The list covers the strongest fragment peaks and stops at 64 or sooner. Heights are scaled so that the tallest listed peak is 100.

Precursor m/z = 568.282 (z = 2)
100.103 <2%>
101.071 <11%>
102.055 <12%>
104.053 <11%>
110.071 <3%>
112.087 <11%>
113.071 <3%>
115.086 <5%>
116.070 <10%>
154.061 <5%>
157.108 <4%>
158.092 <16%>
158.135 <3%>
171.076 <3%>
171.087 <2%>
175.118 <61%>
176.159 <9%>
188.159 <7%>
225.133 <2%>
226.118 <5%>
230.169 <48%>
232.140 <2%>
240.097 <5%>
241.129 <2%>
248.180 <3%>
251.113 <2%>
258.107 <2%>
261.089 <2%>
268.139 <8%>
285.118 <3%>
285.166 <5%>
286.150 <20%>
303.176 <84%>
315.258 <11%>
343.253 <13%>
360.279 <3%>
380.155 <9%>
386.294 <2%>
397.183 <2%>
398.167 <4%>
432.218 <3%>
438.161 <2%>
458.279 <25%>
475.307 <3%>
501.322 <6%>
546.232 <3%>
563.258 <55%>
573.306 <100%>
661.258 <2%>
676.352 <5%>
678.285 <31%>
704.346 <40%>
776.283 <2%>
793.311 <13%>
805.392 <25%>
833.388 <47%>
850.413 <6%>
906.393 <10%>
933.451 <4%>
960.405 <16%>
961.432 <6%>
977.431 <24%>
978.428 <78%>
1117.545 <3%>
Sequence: (+229.16)-LDDMEQR (high, 99%)
Formula: C43[13C]4H79N12[15N]O17S
Calculated mass: 1134.5542 Da
Share of listed intensity explained: 72%
Cleavages seen: 6 of 6
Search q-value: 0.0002
Protein: Microtubule-actin cross-linking factor 1 (NEMVEDRAFT_v1g189121, A7SF35)
Organism: Nematostella vectensis
Neutral mass: 1134.549 Da
Order taken from the database: none
Explained peaks: y1 at 175.12 | y2 at 303.18 | y3 at 432.22 | y4 at 563.26 | y5 at 678.29 | y6 at 793.31 | b1 at 343.25 | b2 at 458.28 | b3 at 573.31 | b4 at 704.35 | b5 at 833.39 | y1-H2O at 157.11 | y1-NH3 at 158.09 | y2-H2O at 285.17 | y2-NH3 at 286.15 | y4-NH3 at 546.23 | y5-NH3 at 661.26 | y6-NH3 at 776.28 | a1 at 315.26 | a4 at 676.35 | a5 at 805.39 | EQ-H2O internal at 240.10 | EQ internal at 258.11 | ME internal at 261.09 | Q immonium at 101.07 | E immonium at 102.06 | M immonium at 104.05 | R-NH3 immonium at 112.09 | intact tag at 230.17

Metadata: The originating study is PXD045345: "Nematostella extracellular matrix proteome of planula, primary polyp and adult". The sample under study is from Nematostella vectensis. The sample: material: decellularized mesoglea (extracellular matrix). Protease used: trypsin. Recorded on Q Exactive.